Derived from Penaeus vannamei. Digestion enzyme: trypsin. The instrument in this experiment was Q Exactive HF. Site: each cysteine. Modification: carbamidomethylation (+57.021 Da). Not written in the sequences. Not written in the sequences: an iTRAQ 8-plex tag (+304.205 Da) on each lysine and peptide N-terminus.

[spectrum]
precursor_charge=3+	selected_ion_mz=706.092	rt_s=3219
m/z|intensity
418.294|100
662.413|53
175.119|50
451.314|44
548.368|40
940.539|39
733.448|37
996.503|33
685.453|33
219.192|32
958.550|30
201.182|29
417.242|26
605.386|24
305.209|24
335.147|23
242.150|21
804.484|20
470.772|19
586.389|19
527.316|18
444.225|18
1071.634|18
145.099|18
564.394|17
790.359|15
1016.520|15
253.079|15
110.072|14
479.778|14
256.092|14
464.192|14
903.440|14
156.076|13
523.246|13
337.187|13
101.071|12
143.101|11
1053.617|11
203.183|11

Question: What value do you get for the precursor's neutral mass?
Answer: A neutral mass of 2115.254 Da follows from (m/z − 1.00728) × 3.

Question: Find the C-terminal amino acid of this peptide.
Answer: K (lysine).

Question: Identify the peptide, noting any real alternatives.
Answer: LPAVGESILQAAGGPK (confident)

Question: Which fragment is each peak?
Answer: y_1 = 451.314; y_2 = 548.368; y_3 = 605.386; y_4 = 662.413; y_5 = 733.448; y_6 = 804.484; b_1 = 418.294; b_3 = 586.389; b_4 = 685.453; b_7 = 958.550; b_8 = 1071.634; b_7-H2O = 940.539; b_8-H2O = 1053.617; int(LQ) = 242.150; immonium Q = 101.071; tag ion = 305.209

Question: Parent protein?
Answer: Mitochondrial import receptor subunit TOM20-like (C7M84_001770, A0A3R7MED8), residues 88 to 103.

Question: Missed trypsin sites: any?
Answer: Missed sites: 0.

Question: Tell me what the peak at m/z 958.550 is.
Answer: Peak at m/z 958.550, assigned b_7: the first 7 residues (LPAVGES), charge 1+.